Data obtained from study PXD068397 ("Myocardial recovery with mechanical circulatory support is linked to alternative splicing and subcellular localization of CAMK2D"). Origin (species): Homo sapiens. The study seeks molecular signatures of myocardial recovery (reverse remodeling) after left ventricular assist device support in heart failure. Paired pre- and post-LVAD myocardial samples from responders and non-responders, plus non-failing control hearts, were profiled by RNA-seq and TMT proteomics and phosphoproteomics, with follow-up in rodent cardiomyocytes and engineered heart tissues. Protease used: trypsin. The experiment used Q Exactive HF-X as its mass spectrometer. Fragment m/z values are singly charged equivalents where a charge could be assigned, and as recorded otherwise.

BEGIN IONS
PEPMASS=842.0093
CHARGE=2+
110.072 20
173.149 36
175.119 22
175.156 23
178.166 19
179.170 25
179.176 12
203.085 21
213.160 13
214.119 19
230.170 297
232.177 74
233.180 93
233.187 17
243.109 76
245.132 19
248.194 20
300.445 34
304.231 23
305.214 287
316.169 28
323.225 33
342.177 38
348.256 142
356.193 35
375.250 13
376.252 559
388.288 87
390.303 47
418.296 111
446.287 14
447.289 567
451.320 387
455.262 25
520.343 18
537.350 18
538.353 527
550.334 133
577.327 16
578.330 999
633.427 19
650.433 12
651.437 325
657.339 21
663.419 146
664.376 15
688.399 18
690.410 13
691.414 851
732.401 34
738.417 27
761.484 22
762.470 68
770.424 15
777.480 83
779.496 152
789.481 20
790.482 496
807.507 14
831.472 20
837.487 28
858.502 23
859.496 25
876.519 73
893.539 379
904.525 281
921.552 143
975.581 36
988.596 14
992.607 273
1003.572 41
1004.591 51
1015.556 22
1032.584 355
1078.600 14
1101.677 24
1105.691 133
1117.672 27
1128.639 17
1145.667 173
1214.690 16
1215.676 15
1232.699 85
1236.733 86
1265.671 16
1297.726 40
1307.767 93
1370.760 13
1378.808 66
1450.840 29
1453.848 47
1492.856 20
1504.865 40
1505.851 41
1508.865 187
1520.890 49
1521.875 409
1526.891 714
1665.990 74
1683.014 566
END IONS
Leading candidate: [+304.2071]-AAMIVNQLSK[+304.2071]
Certainty: 99%
Theoretical neutral mass: 1682.0046 Da
Species: Homo sapiens
Precursor neutral mass: 1682.004 Da
Stretches of unproven order: none
Marked peaks:
578.330 → b3
691.414 → b4
447.289 → b2
1683.014 → p
376.252 → b1
538.353 → y2
790.482 → b5
451.320 → y1
893.539 → y5
1032.584 → b7
651.437 → y3
305.214 → tag ion
904.525 → b6
992.607 → y6
1145.667 → b8
779.496 → y4
663.419 → a4
348.256 → a1
550.334 → a3
1105.691 → y7
1307.767 → y9
1236.733 → y8
1232.699 → b9
243.109 → int NQ
876.519 → y5-NH3
762.470 → y4-NH3
1004.591 → a7
342.177 → int VNQ
975.581 → y6-NH3
356.193 → int NQL
316.169 → int AMI
1117.672 → a8
455.262 → int IVNQ
1015.556 → b7-NH3
761.484 → y4-H2O
203.085 → int AM
245.132 → int MI
633.427 → y3-H2O
214.119 → int VN
520.343 → y2-H2O
1128.639 → b8-NH3
1214.690 → b9-H2O
1215.676 → b9-NH3
213.160 → int IV